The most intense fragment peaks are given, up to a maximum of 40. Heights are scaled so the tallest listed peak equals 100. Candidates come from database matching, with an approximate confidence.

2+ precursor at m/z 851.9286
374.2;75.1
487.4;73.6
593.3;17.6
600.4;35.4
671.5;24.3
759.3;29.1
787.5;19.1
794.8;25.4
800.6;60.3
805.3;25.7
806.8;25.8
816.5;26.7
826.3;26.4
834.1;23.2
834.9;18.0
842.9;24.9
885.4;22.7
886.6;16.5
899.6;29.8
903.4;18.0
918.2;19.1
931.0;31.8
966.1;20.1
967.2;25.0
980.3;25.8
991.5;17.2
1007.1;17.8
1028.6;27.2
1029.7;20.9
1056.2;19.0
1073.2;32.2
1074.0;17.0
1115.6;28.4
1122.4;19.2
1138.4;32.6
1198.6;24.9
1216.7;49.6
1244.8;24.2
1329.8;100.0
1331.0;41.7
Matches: {"ETDLESEVEALIAQR": 0.99}
Mods: none
Molecular formula: C71H119N19O29
Error: +0.3 ppm
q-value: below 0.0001
Protein: Cysteine--tRNA ligase (cysS, A0AAC9QVI0)
Species: Eubacterium limosum
Measured neutral mass: 1701.843 Da
Ions assigned: y3 at 374.2, y4 at 487.4, y5 at 600.4, y6 at 671.5, y14²⁺ at 787.5, y7 at 800.6, precursor-H2O²⁺ at 842.9, b8-H2O at 885.4, b8-H2O iso1 at 886.6, y8 at 899.6, b8 at 903.4, y9 at 1028.6, y9 iso1 at 1029.7, y10 at 1115.6, b11-H2O at 1198.6, b11 at 1216.7, y11 at 1244.8, b12 at 1329.8, b12 iso1 at 1331.0

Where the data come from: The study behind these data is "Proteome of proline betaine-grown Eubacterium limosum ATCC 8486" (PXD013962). The sample analysed here came from Eubacterium limosum. Sample details: strain: ATCC 8486; material: cells; medium: defined medium with 50 mM proline betaine; treatment: growth substrate proline betaine. The protein sample was treated with trypsin for digestion. MS used: Orbitrap Fusion. Fragments were measured at unit resolution, so match them within 0.5 m/z.